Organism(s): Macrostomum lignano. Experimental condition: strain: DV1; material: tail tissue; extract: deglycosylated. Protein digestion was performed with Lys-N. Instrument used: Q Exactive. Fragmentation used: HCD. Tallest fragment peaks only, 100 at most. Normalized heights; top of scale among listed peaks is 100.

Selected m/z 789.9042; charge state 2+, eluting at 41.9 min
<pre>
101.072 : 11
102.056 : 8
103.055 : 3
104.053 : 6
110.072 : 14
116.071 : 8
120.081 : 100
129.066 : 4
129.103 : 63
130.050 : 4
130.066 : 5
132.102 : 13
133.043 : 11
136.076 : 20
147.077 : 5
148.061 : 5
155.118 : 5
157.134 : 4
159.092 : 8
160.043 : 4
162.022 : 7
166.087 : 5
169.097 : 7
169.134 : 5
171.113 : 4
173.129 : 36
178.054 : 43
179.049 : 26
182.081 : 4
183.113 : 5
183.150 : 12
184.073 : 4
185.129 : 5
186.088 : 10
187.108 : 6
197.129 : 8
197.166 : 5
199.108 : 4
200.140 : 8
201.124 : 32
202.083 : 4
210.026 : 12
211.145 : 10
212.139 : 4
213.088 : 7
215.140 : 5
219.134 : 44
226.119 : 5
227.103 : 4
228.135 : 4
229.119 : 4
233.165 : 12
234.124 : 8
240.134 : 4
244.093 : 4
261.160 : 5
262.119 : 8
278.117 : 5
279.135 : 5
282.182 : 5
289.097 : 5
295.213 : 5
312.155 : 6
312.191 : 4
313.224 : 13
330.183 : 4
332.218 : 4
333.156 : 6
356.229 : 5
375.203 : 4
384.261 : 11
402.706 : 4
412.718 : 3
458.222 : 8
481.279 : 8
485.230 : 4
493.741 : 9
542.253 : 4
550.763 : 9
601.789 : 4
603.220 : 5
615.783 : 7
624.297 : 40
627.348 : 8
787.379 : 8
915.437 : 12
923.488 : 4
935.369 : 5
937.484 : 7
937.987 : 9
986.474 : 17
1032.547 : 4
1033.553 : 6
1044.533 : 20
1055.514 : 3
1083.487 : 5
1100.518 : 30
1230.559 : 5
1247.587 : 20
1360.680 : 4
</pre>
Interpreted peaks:
m/z 132.102: y1 +I
m/z 219.134: y2 +S
m/z 332.218: y3 +I
m/z 200.140: b2 +KA
m/z 313.224: b3 +I
m/z 384.261: b4 +A
m/z 627.348: b6 +NE
m/z 787.379: b7 +C(+57.02)
m/z 915.437: b8 +Q
m/z 458.222: b8++
m/z 986.474: b9 +A
m/z 493.741: b9++
m/z 1100.518: b10 +N
m/z 550.763: b10++
m/z 1247.587: b11 +F
m/z 624.297: b11++
m/z 1360.680: b12 +I
m/z 201.124: y2-H2O
m/z 183.113: b2-NH3
m/z 295.213: b3-H2O
m/z 481.279: b5-NH3
m/z 485.230: b9-NH3++
m/z 1083.487: b10-NH3
m/z 542.253: b10-NH3++
m/z 1230.559: b11-NH3
m/z 615.783: b11-NH3++
m/z 157.134: int AI-CO
m/z 185.129: int AI
m/z 186.088: int AN
m/z 233.165: int FI-CO
m/z 234.124: int NF-CO
m/z 244.093: int NE
m/z 261.160: int FI
m/z 262.119: int NF
m/z 289.097: int C(+57.02)Q
m/z 333.156: int ANF
m/z 375.203: int NFI
m/z 101.072: Q immonium
m/z 102.056: E immonium
m/z 120.081: F immonium
m/z 133.043: C(cam) immonium
Ranking:
1) KAIANEC(+57.02)QANFISI | almost certain
Modified residues: carbamidomethylation on C7
Bond coverage: 11 of 13
Order taken from the database: K1-A2, N5-E6